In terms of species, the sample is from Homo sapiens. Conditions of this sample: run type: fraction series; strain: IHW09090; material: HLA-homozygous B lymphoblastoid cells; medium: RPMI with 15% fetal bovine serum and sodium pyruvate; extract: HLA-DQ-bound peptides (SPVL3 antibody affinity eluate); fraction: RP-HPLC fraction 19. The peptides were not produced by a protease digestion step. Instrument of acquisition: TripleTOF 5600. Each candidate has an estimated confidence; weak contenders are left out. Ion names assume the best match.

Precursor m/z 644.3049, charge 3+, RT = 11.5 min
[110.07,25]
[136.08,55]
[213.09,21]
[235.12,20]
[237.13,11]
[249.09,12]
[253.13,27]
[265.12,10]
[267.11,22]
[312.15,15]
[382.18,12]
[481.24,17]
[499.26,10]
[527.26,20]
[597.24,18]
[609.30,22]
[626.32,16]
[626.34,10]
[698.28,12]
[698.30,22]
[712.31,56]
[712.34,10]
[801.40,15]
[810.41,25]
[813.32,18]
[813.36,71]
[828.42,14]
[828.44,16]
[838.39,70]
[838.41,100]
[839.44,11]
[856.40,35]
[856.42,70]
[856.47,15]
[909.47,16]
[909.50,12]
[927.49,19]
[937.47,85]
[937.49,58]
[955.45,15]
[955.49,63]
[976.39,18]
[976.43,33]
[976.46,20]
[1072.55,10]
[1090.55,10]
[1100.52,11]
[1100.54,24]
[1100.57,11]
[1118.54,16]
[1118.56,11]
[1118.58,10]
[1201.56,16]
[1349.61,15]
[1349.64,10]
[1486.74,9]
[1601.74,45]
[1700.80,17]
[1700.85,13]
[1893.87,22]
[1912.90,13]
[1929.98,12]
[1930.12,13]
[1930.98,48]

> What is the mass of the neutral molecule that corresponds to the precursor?
1929.893 Da, from (m/z − 1.00728) × 3.

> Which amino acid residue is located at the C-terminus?
Proline (P)

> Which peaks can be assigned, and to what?
253.13 → y2 +HP
481.24 → y4 +VE
609.30 → y5 +Q
712.31 → y6 +C
813.36 → y7 +T
976.43 → y8 +Y
1601.74 → y14
1700.80 → y15 +V
856.42 → b8
955.49 → b9 +V
1118.56 → b10 +Y
235.12 → y2-H2O
213.09 → b2-H2O
312.15 → b3-H2O
838.41 → b8-H2O
937.47 → b9-H2O
1100.54 → b10-H2O
828.42 → a8
927.49 → a9
1090.55 → a10
265.12 → internal YT
267.11 → internal EH
527.26 → internal PRSGE
110.07 → imm. H
136.08 → imm. Y

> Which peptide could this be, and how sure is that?
1. ETVPRSGEVYTCQVEHP: high